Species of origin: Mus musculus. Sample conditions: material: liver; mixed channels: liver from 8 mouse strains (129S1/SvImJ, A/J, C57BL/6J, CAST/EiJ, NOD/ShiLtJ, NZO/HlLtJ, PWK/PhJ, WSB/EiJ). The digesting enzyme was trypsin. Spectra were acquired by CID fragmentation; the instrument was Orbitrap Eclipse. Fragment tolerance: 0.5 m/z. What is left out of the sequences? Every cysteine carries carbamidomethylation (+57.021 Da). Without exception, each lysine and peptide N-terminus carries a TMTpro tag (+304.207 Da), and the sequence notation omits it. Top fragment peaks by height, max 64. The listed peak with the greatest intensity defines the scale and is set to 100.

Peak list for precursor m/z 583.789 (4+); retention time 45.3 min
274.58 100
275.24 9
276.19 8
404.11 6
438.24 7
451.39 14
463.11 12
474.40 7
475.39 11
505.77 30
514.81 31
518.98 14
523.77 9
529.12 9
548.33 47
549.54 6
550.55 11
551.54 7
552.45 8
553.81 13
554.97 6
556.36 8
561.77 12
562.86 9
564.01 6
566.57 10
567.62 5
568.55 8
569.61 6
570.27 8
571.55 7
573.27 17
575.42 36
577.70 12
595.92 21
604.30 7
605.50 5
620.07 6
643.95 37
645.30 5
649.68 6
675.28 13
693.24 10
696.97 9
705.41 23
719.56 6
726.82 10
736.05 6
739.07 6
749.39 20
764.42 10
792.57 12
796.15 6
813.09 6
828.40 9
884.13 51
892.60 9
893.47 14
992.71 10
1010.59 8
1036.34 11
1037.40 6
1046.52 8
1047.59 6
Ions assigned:
- 274.58: y2²⁺
- 451.39: y1
- 514.81: b7-H2O²⁺
- 518.98: y6²⁺
- 523.77: b7²⁺
- 548.33: y2
- 643.95: y8²⁺
- 693.24: y9²⁺
- 749.39: b4
- 792.57: y11²⁺
- 828.40: b12²⁺ or b5-H2O
- 884.13: b13-H2O²⁺
- 1036.34: y6
- 1037.40: y6 M+1
- 1046.52: b7
- 1047.59: b7 M+1
Sequences that fit: {"EGEEPTVYSDDEEPK": "near certain, 99%"}
Mods: only the fixed ones | Elemental formula: C88[13C]14H156N18[15N]4O39 | Matched intensity: 44% | Bond coverage: 6 of 14 | Measured neutral mass: 2331.127 Da